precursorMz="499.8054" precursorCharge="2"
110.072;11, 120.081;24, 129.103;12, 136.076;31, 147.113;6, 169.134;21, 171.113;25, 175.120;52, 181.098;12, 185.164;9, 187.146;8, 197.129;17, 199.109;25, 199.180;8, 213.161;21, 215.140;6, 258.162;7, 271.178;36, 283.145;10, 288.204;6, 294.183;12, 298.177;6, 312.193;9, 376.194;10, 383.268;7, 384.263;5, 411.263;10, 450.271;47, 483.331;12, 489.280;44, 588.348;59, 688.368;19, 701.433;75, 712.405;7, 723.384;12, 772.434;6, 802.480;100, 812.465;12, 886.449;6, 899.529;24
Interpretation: VPTLVINSR
Chance of being right: 99%
Modifications: none; Molecular formula: C44H79N13O13; Mass error: +4.2 ppm; Cleavages seen: 7 of 8; Protein: Medium-chain fatty acid ethyl ester synthase/esterase 2 (EHT1, P38295); Residues: 385-393; Species: Saccharomyces cerevisiae; Measured neutral mass: 997.596 Da; Residues the ladder does not order: N7-S8
Fragment ions:
110.072;11 = ?, 120.081;24 = ?, 129.103;12 = ?, 136.076;31 = ?, 147.113;6 = ?, 169.134;21 = a2, 171.113;25 = internal PT-CO, 175.120;52 = y1, 181.098;12 = internal PT-H2O, 185.164;9 = internal LV-CO, 187.146;8 = internal TL-CO, 197.129;17 = b2, 199.109;25 = internal PT, 199.180;8 = ?, 213.161;21 = internal LV, 215.140;6 = internal TL, 258.162;7 = ?, 271.178;36 = ?, 283.145;10 = ?, 288.204;6 = ?, 294.183;12 = internal PTL-H2O, 298.177;6 = b3, 312.193;9 = internal PTL, 376.194;10 = y3, 383.268;7 = a4, 384.263;5 = ?, 411.263;10 = b4, 450.271;47 = y8²⁺, 483.331;12 = ?, 489.280;44 = y4, 588.348;59 = y5, 688.368;19 = ?, 701.433;75 = y6, 712.405;7 = ?, 723.384;12 = ?, 772.434;6 = ?, 802.480;100 = y7, 812.465;12 = ?, 886.449;6 = ?, 899.529;24 = y8

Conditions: This sample is of Saccharomyces cerevisiae origin. Conditions of this sample: material: mitochondria; genotype: wild type; method: Orbitrap Exploris 480, DDA positive mode. Cleaved with trypsin. Fragmentation method: HCD.